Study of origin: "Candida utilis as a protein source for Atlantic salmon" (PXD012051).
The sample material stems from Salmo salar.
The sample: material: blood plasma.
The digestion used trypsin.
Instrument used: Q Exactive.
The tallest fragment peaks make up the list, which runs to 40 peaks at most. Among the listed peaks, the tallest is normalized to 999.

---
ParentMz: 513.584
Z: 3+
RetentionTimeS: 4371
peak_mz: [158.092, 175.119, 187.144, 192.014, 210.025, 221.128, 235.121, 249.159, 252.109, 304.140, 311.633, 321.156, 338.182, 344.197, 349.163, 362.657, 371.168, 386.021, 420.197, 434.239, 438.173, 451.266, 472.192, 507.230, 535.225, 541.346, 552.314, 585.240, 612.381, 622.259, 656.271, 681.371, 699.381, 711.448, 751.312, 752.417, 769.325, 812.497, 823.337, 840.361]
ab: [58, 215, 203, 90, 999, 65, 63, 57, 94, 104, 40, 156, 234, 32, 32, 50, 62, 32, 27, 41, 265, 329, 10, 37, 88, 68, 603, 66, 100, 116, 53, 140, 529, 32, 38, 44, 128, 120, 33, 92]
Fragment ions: 552.314 -> y4 | 699.381 -> y5 | 451.266 -> y3 | 438.173 -> internal HNAD | 338.182 -> y2 | 175.119 -> y1 | 321.156 -> y2-NH3 | 681.371 -> y5-H2O | 769.325 -> b7 | 622.259 -> b6 | 304.140 -> b3-H2O | 252.109 -> internal HN | 840.361 -> b8 | 535.225 -> internal PHNAD | 158.092 -> y1-NH3 | 434.239 -> y3-NH3 | 311.633 -> b6²⁺ | 751.312 -> b7-H2O | 507.230 -> b5 | 823.337 -> b8-NH3 | 349.163 -> internal PHN | 420.197 -> internal PHNA
Peptide candidates:
  SPHNADFAFTLYR, 0.99
Elemental formula: C71H99N19O20
Calculated monoisotopic mass: 1537.7314 Da
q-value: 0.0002
Stretches of unproven order: S1-A5